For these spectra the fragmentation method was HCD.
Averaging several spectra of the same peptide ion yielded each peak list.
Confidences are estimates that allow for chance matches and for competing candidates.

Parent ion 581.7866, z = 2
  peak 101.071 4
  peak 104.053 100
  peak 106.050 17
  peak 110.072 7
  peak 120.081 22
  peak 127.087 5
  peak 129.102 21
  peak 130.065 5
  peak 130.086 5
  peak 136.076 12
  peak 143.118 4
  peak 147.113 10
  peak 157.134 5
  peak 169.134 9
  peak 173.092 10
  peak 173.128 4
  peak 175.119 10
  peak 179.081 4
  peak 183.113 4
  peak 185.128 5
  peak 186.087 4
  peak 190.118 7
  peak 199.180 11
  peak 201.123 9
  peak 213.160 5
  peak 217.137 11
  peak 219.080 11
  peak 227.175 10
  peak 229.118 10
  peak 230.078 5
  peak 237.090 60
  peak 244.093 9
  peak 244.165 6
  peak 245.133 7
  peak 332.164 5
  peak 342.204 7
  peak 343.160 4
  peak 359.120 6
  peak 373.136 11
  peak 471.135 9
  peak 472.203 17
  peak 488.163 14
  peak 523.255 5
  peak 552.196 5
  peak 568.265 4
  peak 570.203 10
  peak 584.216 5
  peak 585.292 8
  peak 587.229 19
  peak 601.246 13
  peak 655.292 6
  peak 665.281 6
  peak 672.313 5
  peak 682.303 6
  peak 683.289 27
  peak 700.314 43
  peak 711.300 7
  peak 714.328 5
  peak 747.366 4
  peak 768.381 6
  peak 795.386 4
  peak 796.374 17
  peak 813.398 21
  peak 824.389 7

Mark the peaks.
106.050: y(1) +S, 237.090: y(2) +M, 229.118: b(2) +ID, 343.160: b(3) +N, 472.203: b(4) +E, 601.246: b(5) +E, 700.314: b(6) +V, 813.398: b(7) +L, 219.080: y(2)-18, 332.164: y(3)-18, 584.216: b(5)-17, 682.303: b(6)-18, 683.289: b(6)-17, 795.386: b(7)-18, 796.374: b(7)-17, 201.123: a(2), 672.313: a(6), 199.180: LI-28 internal, 213.160: VL internal, 217.137: IM-28 internal, 227.175: LI internal, 230.078: DN internal, 244.093: NE internal, 245.133: IM internal, 342.204: EVL internal, 359.120: DNE internal, 373.136: NEE internal, 488.163: DNEE internal, 104.053: immonium M

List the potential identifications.
IDNEEVLIMS
Match probability: 0.99

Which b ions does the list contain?
b2, b3, b4, b5, b6 and b7.

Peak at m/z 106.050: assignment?
That's y(1) at m/z 106.050, in other words the last residue (S), charge 1+.